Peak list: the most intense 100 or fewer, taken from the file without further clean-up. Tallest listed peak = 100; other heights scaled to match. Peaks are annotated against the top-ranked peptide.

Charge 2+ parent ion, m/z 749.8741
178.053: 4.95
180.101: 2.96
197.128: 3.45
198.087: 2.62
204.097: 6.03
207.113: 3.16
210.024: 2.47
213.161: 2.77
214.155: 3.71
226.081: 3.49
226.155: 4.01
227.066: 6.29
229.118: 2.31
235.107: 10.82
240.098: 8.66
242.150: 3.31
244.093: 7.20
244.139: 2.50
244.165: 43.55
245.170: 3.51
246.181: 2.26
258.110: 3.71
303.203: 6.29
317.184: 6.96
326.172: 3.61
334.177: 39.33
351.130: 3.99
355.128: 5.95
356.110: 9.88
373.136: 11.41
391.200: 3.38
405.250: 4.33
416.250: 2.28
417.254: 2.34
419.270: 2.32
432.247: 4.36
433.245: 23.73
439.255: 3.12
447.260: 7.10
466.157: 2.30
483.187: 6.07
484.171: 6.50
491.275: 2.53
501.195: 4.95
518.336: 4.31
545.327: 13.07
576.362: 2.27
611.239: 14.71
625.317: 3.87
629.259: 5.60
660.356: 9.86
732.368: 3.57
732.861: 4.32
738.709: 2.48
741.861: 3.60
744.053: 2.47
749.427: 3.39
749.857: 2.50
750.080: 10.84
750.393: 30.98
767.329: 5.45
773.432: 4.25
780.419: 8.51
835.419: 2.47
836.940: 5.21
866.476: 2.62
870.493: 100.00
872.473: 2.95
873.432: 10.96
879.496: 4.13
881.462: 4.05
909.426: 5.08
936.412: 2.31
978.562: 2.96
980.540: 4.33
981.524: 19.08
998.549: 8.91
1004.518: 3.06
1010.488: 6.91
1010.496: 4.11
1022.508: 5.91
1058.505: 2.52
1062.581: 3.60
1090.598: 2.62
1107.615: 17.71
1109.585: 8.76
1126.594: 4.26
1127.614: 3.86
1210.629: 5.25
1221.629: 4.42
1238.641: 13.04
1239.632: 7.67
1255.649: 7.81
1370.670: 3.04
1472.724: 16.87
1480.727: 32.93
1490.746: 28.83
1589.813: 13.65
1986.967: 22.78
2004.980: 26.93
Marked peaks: 246.181 [y2 +VK], 303.203 [y3 +G], 432.247 [y4 +E], 545.327 [y5 +L], 660.356 [y6 +D], 773.432 [y7 +L], 870.493 [y8 +P], 998.549 [y9 +Q], 1126.594 [y10 +Q], 1255.649 [y11 +E], 1370.670 [y12 +D], 244.093 [b2 +QD], 373.136 [b3 +E], 501.195 [b4 +Q], 629.259 [b5 +Q], 980.540 [y9-H2O], 981.524 [y9-NH3], 1109.585 [y10-NH3], 1238.641 [y11-NH3], 226.081 [b2-H2O], 227.066 [b2-NH3], 355.128 [b3-H2O], 356.110 [b3-NH3], 483.187 [b4-H2O], 484.171 [b4-NH3], 611.239 [b5-H2O], 936.412 [b8-H2O], 326.172 [internal PLD], 439.255 [internal PLDL], 625.317 [internal PLDLEG]
Possible identities:
1) QDEQQPLDLEGVK | 99%
Modifications: none
Chemical formula: C63H103N17O25
Mass error: +1.7 ppm
Cleavages seen: 11 of 12
Protein: Histone-lysine N-methyltransferase 2A (Kmt2a, P55200)
Position in protein: 1702-1714

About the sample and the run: The sample material stems from Mus musculus. Sample details: strain: EGFP-SSC cell line; material: spermatogonial stem cell lysate; treatment: H3K9me2 peptide bait; time: 48 h differentiation co-culture; extract: biotin-streptavidin peptide pull-down, on-bead digest. The proteins were cleaved with trypsin. Instrument used: Orbitrap Fusion Lumos. Charge deconvolution was applied to those fragments whose charge was readable.